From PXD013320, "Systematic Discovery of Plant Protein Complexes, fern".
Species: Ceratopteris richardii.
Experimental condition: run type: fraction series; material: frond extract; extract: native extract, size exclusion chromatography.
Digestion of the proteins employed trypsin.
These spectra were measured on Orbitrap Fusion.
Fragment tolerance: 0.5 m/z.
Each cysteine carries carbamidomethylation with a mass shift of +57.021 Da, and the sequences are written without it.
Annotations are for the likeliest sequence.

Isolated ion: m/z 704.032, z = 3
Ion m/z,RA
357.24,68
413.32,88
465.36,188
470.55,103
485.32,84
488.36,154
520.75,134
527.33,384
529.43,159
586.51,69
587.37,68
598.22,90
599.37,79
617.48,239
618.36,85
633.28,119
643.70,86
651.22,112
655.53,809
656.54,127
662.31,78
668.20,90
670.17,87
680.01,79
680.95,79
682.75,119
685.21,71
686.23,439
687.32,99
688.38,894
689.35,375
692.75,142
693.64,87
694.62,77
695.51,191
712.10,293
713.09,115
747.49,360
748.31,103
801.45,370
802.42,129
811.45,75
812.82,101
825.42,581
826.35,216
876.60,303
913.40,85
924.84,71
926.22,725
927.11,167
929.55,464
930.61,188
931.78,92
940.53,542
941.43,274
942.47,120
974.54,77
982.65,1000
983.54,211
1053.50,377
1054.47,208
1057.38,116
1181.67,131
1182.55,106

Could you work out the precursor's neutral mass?
2109.074 Da, calculated as (m/z − 1.00728) × 3.

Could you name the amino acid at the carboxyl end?
K, lysine.

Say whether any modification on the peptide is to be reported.
Yes. To report: acetylation on the N-terminus.

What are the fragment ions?
413.32 (b7++); 465.36 (y8++); 488.36 (y4); 527.33 (b9++); 529.43 (y9++); 617.48 (y5 or y16+++); 643.70 (y11++); 655.53 (b11++); 688.38 (y6); 689.35 (y6 iso1); 712.10 (b12++); 747.49 (b13++); 801.45 (y7); 802.42 (y7 iso1); 825.42 (b7); 826.35 (b7 iso1); 876.60 (b15++); 926.22 (b16++); 929.55 (y8); 930.61 (y8 iso1); 940.53 (b8); 941.43 (b8 iso1); 982.65 (b17++); 1053.50 (b9); 1054.47 (b9 iso1); 1181.67 (b10); 1182.55 (b10 iso1)

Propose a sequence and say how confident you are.
(ac)-AFHAQDIDLQQLAEEVIK
P(correct): 99%
Next best: none found

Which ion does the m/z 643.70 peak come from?
The identity of the m/z 643.70 peak is y11++: the last 11 residues (DLQQLAEEVIK), charge 2+.

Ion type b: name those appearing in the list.
b7, b8, b9, b10, b11, b12, b13, b15, b16 and b17.

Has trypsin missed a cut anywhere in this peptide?
Zero.